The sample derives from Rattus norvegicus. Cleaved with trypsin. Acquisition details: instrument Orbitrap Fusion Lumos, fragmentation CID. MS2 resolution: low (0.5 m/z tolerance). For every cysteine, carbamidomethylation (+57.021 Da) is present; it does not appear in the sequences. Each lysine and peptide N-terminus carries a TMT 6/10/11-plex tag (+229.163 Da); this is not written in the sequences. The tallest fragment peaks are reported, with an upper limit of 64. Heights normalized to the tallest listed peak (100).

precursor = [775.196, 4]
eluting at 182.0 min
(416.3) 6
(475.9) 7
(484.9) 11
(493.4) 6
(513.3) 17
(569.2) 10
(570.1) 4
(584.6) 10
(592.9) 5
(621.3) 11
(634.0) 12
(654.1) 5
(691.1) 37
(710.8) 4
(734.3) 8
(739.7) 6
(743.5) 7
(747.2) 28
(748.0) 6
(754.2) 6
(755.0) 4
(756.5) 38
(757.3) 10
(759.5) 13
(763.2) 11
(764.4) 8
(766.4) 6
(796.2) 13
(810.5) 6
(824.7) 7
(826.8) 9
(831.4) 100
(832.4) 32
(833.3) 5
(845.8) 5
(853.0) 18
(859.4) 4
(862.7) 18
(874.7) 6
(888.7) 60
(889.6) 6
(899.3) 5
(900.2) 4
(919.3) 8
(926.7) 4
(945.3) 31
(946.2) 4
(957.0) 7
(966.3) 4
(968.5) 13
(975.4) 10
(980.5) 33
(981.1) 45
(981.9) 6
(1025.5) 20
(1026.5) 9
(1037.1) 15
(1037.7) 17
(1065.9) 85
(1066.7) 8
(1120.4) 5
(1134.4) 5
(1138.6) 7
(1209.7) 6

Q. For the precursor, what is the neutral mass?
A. 3096.755 Da, found by subtracting 1.00728 from the m/z and multiplying the difference by 4.

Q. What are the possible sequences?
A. LGIPAEKVNPLGGAIALGHPLGCTGAR
Reliability: 0.99
Alternative assignments: nothing close

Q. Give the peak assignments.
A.
416.3 y8++
513.3 b3
584.6 b7++
621.3 y6
634.0 b8++
691.1 b9++
734.3 y7
756.5 b19+++
796.2 b11++
810.5 b6
826.8 b21+++
831.4 y8
832.4 y8 iso1
853.0 b13++
859.4 y18++
862.7 y24+++
888.7 b14++
945.3 b15++
968.5 y9
975.4 b26+++
980.5 b16++
1025.5 y10
1026.5 y10 iso1
1037.1 b17++
1065.9 b18++
1134.4 b19++
1138.6 y11

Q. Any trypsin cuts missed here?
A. 1 (after K7).

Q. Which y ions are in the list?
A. y6, y7, y8, y9, y10, y11, y18 and y24.

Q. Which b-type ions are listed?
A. b3, b6, b7, b8, b9, b11, b13, b14, b15, b16, b17, b18, b19, b21 and b26.